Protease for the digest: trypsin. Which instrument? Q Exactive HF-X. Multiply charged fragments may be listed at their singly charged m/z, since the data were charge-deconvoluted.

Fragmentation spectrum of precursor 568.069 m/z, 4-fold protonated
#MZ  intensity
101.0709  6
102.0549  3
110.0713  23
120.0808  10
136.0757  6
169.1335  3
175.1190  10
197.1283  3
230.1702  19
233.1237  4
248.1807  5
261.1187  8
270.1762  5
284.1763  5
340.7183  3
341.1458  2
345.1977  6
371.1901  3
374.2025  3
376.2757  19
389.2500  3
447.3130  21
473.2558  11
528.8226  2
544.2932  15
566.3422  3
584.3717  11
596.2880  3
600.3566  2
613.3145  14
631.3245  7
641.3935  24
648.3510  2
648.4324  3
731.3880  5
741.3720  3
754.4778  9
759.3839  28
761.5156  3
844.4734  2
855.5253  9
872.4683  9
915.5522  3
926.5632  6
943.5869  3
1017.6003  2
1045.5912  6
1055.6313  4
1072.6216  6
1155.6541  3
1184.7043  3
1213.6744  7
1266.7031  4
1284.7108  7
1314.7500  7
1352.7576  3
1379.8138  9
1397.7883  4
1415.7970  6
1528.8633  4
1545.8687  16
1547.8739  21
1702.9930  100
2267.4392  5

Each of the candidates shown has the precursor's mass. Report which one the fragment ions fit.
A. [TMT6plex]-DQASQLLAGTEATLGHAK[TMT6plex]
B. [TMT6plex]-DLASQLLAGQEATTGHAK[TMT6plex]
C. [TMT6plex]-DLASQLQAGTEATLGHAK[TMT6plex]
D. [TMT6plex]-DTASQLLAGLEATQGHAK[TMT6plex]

Chosen: A ([TMT6plex]-DQASQLLAGTEATLGHAK[TMT6plex]).

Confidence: 99%
Peak assignments:
101.0709 imm Q
102.0549 imm E
110.0713 imm H
230.1702 intact tag
284.1763 y3-17^2+
345.1977 b1
376.2757 y1
447.3130 y2
473.2558 b2
544.2932 b3
584.3717 y3
613.3145 b4-18
631.3245 b4
641.3935 y4
731.3880 a5
741.3720 b5-18
754.4778 y5
759.3839 b5
844.4734 a6
855.5253 y6
872.4683 b6
926.5632 y7
1213.6744 y10
1266.7031 y11-18
1284.7108 y11
1397.7883 y12